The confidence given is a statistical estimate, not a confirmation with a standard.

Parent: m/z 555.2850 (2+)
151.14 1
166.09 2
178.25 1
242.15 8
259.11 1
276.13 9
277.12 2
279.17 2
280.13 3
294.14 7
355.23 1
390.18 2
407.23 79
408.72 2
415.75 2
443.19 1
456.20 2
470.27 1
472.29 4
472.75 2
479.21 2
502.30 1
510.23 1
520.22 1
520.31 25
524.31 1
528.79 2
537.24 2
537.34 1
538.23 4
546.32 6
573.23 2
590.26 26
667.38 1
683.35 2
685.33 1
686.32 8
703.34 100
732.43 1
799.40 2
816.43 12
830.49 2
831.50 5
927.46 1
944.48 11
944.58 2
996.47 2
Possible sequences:
#1 AEQNFIIQF (confident, 98%)
Mods: none
Elemental formula: C52H76N12O15
Theoretical neutral mass: 1108.5553 Da
Error: +0.1 ppm
Share of listed intensity explained: 85%
Cleavages seen: 5 of 8
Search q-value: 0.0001
Protein: C-type lectin domain family 4 member D (CLEC4D, Q8WXI8)
Location: 126-134
Residues whose order the peaks leave open: A1-N4
Annotation: 166.09 is y1 +F; 294.14 is y2 +Q; 407.23 is y3 +I; 520.31 is y4 +I; 667.38 is y5 +F; 443.19 is b4; 590.26 is b5 +F; 703.34 is b6 +I; 816.43 is b7 +I; 944.48 is b8 +Q; 276.13 is y2-H2O; 277.12 is y2-NH3; 573.23 is b5-NH3; 685.33 is b6-H2O; 686.32 is b6-NH3; 799.40 is b7-NH3; 927.46 is b8-NH3; 242.15 is int IQ; 355.23 is int IIQ; 390.18 is int QNF

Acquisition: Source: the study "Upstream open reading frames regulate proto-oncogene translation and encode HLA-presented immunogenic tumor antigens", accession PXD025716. Sample: Homo sapiens. Was there a digestion step? No, the peptides were measured without protease treatment. Method used for fragmentation: CID.